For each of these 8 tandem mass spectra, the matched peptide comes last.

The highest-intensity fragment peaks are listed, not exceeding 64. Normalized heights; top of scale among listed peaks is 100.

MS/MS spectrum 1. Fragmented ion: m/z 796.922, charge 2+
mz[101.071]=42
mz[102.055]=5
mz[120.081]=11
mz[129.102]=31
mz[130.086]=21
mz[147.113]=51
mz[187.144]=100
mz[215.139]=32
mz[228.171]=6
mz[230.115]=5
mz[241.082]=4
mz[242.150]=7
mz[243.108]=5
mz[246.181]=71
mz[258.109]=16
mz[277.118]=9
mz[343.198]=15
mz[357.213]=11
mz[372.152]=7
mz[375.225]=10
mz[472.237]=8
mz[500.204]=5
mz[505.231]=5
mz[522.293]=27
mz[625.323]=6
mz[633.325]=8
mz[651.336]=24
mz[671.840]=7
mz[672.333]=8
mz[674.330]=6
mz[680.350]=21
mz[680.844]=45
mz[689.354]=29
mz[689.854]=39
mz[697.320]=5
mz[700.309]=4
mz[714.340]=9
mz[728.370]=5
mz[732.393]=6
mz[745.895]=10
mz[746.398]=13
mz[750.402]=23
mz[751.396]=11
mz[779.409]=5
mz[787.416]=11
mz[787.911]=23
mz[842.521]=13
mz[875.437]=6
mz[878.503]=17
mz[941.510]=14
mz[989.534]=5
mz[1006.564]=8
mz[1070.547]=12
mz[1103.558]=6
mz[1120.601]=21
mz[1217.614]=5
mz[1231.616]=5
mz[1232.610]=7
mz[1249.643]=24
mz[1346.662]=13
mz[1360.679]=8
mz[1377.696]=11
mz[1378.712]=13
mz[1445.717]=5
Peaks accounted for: a2 (187.144), y2 (246.181), y1 (147.113), y11-NH3^2+ (680.844), imm(Q) (101.071), y11^2+ M+1 (689.854), b2 (215.139), y1-H2O (129.102), y11^2+ (689.354), y4 (522.293), y10 (1249.643), y5 (651.336), y6 (750.402), parent-NH3^2+ (787.911), y11-H2O^2+ (680.350), y1-NH3 (130.086), y9 (1120.601), y7 (878.503), int QE (258.109), b3 (343.198), b8 (941.510), y12^2+ M+1 (746.398), b11 (1346.662), b9 (1070.547), parent-H2O^2+ (787.416), y11 (1377.696), imm(F) (120.081), y3-H2O (357.213), y3 (375.225), y12^2+ (745.895), b6 (714.340), int EF (277.118), y5-H2O (633.325), y8 (1006.564), b4 (472.237), y11-NH3 (1360.679), y10-NH3 (1232.610), int QEN (372.152), int LQ (242.150), y2-H2O (228.171), y10^2+ (625.323), y6-H2O (732.393), b10 (1217.614), int VEFE (505.231), imm(E) (102.055), int NQ (243.108), b6-NH3 (697.320), y8-NH3 (989.534), int QE-CO (230.115), b12 (1445.717)
Possible sequences: {"TLQENQKVEFEVK picked at isotope +1": 0.99}
Monoisotopic mass: 1590.8253 Da | Share of listed intensity explained: 90% | Bonds covered: 12 of 12 | Protein's organism: Burkholderia thailandensis | Residues the ladder does not order: none

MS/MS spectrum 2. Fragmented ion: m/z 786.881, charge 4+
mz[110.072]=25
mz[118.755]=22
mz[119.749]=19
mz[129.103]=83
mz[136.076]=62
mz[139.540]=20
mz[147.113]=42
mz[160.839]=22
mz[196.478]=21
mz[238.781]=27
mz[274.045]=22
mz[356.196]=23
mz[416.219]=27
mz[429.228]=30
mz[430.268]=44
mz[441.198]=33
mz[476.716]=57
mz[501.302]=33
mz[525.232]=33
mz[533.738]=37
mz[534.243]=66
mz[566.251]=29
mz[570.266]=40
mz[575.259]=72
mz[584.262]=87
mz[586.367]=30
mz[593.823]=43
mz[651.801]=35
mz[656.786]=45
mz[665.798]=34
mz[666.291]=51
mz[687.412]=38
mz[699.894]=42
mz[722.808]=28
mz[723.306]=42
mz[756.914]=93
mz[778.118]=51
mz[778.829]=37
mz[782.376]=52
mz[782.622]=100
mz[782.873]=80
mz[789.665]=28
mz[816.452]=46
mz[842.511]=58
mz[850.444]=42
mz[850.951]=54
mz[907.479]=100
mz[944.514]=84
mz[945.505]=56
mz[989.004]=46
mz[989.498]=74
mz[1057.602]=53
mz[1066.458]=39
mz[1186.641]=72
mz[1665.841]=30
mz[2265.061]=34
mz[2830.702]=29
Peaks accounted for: parent-NH3^4+ M+1 (782.622), y16^2+ (907.479), b10^2+ (584.262), y8 (944.514), y1-H2O (129.103), parent-NH3^4+ M+2 (782.873), y17^2+ M+1 (989.498), b10-H2O^2+ (575.259), y10 (1186.641), b9^2+ M+1 (534.243), imm(Y) (136.076), b8^2+ (476.716), y15^2+ M+1 (850.951), y9 (1057.602), parent-NH3^4+ (782.376), y7 (816.452), y17^2+ (989.004), b11-H2O^2+ (656.786), y4 (430.268), y10^2+ (593.823), b12^2+ M+1 (723.306), y12^2+ (699.894), y1 (147.113), y15^2+ (850.444), b9 (1066.458), y6 (687.412), b13-NH3^2+ (778.829), b9^2+ (533.738), b11^2+ (665.798), b7^2+ (441.198), b13^3+ (525.232), b3 (429.228), y5 (586.367), b12^2+ (722.808), imm(H) (110.072)
Possible sequences: {"KYHAHDEANTYNEGDLVEIQETRPVSK picked at isotope +1": 0.85, "KYHAHDEANTYN[+0.9840]EGDLVEIQETRPVSK": 0.10}
Either deamidation, or the instrument picked a heavier isotope.
Monoisotopic mass: 3142.4956 Da | Share of listed intensity explained: 71% | Bonds covered: 17 of 26 | Protein's organism: Burkholderia thailandensis | Residues the ladder does not order: K1-H3, A4-E7, G14-D15, L16-V17, P24-S26

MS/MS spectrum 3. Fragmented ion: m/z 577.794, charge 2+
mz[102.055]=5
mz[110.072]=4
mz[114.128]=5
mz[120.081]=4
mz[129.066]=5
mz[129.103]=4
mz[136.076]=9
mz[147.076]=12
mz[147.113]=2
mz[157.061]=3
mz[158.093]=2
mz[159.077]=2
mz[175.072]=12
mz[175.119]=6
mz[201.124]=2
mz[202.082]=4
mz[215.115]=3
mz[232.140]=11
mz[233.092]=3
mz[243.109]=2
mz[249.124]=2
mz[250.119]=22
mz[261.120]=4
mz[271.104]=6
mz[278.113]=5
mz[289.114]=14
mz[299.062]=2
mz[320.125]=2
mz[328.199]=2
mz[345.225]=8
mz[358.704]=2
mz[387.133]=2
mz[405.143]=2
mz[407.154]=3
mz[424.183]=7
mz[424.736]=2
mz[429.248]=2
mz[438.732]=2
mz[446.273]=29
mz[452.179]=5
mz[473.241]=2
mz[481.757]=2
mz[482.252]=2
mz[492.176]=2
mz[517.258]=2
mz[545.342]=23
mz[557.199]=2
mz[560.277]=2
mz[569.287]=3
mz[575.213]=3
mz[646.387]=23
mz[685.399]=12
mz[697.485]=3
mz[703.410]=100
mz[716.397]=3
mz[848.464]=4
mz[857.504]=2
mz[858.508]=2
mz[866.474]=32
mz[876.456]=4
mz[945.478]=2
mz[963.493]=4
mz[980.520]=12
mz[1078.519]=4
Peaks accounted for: y7 (703.410), y8 (866.474), y4 (446.273), y5 (545.342), y6 (646.387), int NY-CO (250.119), b3 (289.114), b2 (175.072), y9 (980.520), a2 (147.076), y7-H2O (685.399), y2 (232.140), imm(Y) (136.076), y3 (345.225), a4 (424.183), b3-H2O (271.104), y1 (175.119), int NY (278.113), b4 (452.179), int SN (202.082), y8-H2O (848.464), a3 (261.120), y9-NH3 (963.493), b2-H2O (157.061), parent-NH3^2+ (569.287), y2-NH3 (215.115), y8-H2O^2+ (424.736), y9-H2O^2+ (481.757), y9-NH3^2+ (482.252), y3-NH3 (328.199), int GT (159.077), int TV (201.124), y1-NH3 (158.093), y4-NH3 (429.248), b5-NH3 (492.176)
Possible sequences: {"SSNYGTVTLGR": 0.99}
Monoisotopic mass: 1153.5728 Da | Share of listed intensity explained: 83% | Bonds covered: 9 of 10 | Protein's organism: Burkholderia thailandensis | Residues the ladder does not order: none

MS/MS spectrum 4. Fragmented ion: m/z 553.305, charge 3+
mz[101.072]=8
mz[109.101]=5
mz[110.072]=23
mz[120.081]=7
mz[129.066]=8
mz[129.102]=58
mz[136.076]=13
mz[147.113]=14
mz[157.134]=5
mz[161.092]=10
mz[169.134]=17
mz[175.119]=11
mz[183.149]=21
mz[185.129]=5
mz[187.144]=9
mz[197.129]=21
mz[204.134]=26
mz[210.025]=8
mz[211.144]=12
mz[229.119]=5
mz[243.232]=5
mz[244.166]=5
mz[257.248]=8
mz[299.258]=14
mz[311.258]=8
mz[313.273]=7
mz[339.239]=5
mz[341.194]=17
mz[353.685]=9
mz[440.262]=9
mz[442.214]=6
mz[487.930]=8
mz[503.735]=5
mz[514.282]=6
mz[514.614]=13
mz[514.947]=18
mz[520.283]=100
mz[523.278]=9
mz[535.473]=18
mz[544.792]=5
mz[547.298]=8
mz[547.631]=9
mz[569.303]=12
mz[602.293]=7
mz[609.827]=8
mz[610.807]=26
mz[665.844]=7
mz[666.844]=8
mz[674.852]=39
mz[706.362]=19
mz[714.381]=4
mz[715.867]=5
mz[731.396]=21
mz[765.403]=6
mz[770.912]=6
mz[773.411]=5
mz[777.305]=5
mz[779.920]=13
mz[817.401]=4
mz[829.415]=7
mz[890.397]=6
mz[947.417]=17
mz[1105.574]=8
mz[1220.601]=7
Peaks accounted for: y14^3+ (520.283), y1-H2O (129.102), y12^2+ (674.852), y11^2+ (610.807), y2 (204.134), imm(H) (110.072), b2 (197.129), y13^2+ (731.396), y6 (706.362), y3 (341.194), a2 (169.134), y1 (147.113), y14^2+ (779.920), b4-NH3^2+ (211.144), y5 (569.303), y6^2+ (353.685), parent-NH3^3+ (547.631), y4 (440.262), y13^3+ (487.930), imm(Q) (101.072), y10 (1105.574), b11^2+ (609.827), parent-H2O^3+ (547.298), y12-H2O^2+ (665.844), y11 (1220.601), y11-NH3^2+ (602.293), y14-H2O^2+ (770.912), int EV (229.119), int PLK (339.239), y7-NH3 (817.401)
Possible sequences: {"VPLKN[+0.9840]GTLQHEVHGK": 0.95}
Monoisotopic mass: 1656.8948 Da | Share of listed intensity explained: 65% | Bonds covered: 11 of 14 | Protein's organism: Burkholderia thailandensis | Residues the ladder does not order: G6-Q9

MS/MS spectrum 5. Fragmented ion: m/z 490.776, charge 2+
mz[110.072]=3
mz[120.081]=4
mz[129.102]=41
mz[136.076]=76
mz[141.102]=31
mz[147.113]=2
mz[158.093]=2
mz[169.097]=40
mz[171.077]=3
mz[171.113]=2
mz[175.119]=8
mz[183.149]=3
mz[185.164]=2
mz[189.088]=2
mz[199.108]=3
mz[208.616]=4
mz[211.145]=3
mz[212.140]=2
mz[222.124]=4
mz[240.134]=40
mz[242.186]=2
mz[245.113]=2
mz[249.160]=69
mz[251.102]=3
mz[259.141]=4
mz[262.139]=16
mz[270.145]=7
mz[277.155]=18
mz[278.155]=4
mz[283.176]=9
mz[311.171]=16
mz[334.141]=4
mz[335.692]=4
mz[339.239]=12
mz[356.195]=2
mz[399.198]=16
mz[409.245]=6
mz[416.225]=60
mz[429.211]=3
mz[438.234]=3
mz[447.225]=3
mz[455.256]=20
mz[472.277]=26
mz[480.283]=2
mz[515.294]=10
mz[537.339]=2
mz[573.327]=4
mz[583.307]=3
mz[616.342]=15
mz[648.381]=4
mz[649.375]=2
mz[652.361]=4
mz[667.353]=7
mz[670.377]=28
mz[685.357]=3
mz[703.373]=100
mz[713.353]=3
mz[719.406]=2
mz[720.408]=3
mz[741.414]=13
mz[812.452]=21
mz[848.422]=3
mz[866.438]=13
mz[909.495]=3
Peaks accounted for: b2 (169.097), b3 (240.134), a2 (141.102), y6 (670.377), y4 (472.277), y8 (812.452), y9^2+ (455.256), b4 (311.171), y2 (262.139), y7 (741.414), int PLK (339.239), a4 (283.176), int APT (270.145), int PTPL (409.245), y6-H2O (652.361), y5 (573.327), b3-H2O (222.124), y6^2+ (335.692), int PAAPT (438.234), y9 (909.495), a3 (212.140), int PTPLK (537.339), y2-NH3 (245.113), b8 (719.406)
Possible sequences: {"APAAPTPLKD": 0.99}
Monoisotopic mass: 979.5338 Da | Share of listed intensity explained: 38% | Bonds covered: 7 of 9 | Protein's organism: Burkholderia thailandensis | Residues the ladder does not order: P7-L8, K9-D10

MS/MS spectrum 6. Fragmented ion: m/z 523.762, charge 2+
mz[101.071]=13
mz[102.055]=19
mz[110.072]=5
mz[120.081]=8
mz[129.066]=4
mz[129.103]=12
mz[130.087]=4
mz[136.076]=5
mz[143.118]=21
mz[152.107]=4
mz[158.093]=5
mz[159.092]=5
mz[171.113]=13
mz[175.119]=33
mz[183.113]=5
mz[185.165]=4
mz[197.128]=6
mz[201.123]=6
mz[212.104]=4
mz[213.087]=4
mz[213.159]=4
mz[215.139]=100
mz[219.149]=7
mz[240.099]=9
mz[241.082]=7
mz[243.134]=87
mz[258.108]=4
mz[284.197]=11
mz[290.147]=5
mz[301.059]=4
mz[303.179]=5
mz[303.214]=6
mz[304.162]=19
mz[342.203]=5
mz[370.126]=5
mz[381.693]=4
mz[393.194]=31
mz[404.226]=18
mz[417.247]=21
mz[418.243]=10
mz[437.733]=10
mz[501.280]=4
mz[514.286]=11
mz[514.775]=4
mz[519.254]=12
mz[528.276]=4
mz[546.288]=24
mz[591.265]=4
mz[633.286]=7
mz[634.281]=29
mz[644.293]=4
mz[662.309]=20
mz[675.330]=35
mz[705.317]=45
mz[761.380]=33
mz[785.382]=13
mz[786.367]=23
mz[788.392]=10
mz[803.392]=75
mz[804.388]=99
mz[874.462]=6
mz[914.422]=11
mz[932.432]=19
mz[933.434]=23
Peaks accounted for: a2 (215.139), y8 (804.388), b2 (243.134), y7 (705.317), y1 (175.119), y6 (634.281), y8-H2O (786.367), y9 (933.434), int VA-CO (143.118), imm(E) (102.055), y4 (404.226), int VA (171.113), int GA-CO (101.071), y5 (519.254), b3 (342.203), y3 (303.179), y1-NH3 (158.093), int GA (129.066)
Possible sequences: {"LEVADN[+0.9840]TGAR": 0.99}
Monoisotopic mass: 1045.5040 Da | Share of listed intensity explained: 52% | Bonds covered: 8 of 9 | Protein's organism: Burkholderia thailandensis | Residues the ladder does not order: G8-A9
Probable co-eluting peptide: LEQEEIER, 2+, precursor 523.26. Ions: y2 (304.162), y3 (417.247), y4 (546.288), y5 (675.330), y6 (803.392), y7 (932.432)

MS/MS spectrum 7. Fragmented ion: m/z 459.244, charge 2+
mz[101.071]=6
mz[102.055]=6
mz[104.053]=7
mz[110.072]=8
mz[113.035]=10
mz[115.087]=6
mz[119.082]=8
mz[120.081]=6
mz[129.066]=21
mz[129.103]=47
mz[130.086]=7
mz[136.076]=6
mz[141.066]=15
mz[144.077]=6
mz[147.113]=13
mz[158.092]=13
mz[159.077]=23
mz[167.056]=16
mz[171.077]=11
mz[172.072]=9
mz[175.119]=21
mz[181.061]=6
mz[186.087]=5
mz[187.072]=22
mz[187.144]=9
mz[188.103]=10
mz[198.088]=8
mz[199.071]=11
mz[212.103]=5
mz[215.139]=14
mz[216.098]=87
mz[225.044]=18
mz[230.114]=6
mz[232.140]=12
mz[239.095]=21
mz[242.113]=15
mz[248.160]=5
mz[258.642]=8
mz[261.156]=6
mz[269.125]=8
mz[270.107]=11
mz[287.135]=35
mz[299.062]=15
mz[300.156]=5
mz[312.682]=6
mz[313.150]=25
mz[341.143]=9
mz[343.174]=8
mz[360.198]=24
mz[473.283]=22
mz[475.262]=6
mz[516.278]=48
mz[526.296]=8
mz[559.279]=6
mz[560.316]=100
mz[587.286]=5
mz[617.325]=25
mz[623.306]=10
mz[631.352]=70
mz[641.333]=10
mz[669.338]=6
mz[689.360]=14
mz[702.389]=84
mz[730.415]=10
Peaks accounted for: y5 (560.316), b2 (216.098), y7 (702.389), y6 (631.352), b3 (287.135), y3 (360.198), int AS (159.077), y4 (473.283), y1 (175.119), int AS-H2O (141.066), y1-NH3 (158.092), y2 (232.140), b2-NH3 (199.071), b3-NH3 (270.107), a2 (188.103), b4-NH3 (341.143), b2-H2O (198.088), y3-NH3 (343.174), b3-H2O (269.125), int AAS (230.114), imm(Q) (101.071), int AAS-H2O (212.103), int NA (186.087)
Possible sequences: {"TNAASIQGR": 0.99}
Monoisotopic mass: 916.4726 Da | Share of listed intensity explained: 54% | Bonds covered: 7 of 8 | Protein's organism: Burkholderia thailandensis | Residues the ladder does not order: T1-N2

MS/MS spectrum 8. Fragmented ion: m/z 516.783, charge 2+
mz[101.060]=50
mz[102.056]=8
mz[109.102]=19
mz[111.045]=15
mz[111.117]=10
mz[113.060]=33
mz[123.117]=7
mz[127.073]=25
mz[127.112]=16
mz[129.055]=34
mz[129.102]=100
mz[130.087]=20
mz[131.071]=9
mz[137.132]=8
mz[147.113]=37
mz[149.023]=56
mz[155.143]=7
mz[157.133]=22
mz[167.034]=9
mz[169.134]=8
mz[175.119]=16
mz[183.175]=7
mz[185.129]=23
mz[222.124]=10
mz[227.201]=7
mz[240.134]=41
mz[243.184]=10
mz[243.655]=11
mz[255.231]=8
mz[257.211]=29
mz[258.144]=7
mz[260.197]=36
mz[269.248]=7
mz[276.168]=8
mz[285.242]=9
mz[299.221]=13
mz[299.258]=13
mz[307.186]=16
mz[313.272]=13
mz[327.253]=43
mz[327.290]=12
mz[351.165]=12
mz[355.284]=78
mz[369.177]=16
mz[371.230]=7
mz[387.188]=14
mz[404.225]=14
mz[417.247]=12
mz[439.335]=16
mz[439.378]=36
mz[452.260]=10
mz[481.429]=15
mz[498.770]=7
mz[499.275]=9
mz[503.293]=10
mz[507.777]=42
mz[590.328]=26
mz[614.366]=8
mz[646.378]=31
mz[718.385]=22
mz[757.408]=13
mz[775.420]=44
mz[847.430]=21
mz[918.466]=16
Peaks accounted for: y5 (590.328), b2 (185.129), a2 (157.133), y6 (718.385), y7 (847.430), y8 (918.466), y1 (175.119), y3 (404.225), y4 (503.293), imm(E) (102.056), y2 (276.168)
Possible sequences: {"LAEQSVQTR picked at isotope +1": 0.90}
Monoisotopic mass: 1030.5407 Da | Share of listed intensity explained: 14% | Bonds covered: 8 of 8 | Protein's organism: Burkholderia thailandensis | Residues the ladder does not order: none

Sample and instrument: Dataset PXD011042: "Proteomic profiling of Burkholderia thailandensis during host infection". Organisms in this study: Homo sapiens and Burkholderia thailandensis. The study applies BONCAT labelling (azidonorleucine incorporated through an engineered methionyl-tRNA synthetase, then biotin click chemistry and streptavidin enrichment) to Burkholderia thailandensis. It profiles the bacterial proteome during infection of A549 human lung epithelial cells and compares it with bacterial monoculture in LB. Input lysates and enriched eluates were analysed, with three biological replicates per condition for the quantitative comparison. Digestion of the proteins employed trypsin. Instrument used: Q Exactive.